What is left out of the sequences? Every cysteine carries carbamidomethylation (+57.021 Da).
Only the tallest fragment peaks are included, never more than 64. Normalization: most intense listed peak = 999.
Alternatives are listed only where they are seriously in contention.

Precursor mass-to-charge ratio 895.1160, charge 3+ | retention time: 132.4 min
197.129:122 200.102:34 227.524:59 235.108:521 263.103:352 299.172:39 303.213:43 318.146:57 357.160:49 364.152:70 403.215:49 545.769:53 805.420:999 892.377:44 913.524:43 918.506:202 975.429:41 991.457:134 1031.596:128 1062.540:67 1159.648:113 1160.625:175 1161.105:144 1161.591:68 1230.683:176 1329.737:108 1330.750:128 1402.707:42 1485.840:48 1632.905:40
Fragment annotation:
ion	m/z
y2 +KR	303.213
y6	805.420
y6^2	403.215
y7 +I	918.506
y8 +L	1031.596
y9 +Q	1159.648
y10 +A	1230.683
y11 +V	1329.737
y13 +GV	1485.840
y14 +F	1632.905
y18^2	1062.540
b2 +DF	263.103
b3 +T	364.152
a2	235.108
internal PV	197.129
internal AQ	200.102
internal VAQ	299.172
internal PVC	357.160
y11 13C	1330.750
Potential peptides:
#1 DFTPVCTTEFGVVAQLIPEFEKR, probability 0.99
Modifications: only the fixed ones; Mass error: -3.8 ppm; Bond coverage: 12 of 22; From protein: Thioredoxin peroxidase (Pden_2756, A1B5P6); Protein positions: 40-62; Species: Paracoccus denitrificans; Residues whose order the peaks leave open: D1-F2, P4-V5, C6-E9, G11-V12, P18-E21, K22-R23

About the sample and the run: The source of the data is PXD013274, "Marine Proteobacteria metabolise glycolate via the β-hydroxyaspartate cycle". Species of origin: Paracoccus denitrificans PD1222. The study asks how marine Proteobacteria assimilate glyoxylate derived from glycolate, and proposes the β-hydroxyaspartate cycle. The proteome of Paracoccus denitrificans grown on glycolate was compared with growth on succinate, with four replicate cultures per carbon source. Sample details: strain: PD1222; material: cells; time: mid-exponential phase; extract: SDS lysate, tryptic peptides (SP3). The sample was digested using trypsin. The instrument was Q Exactive.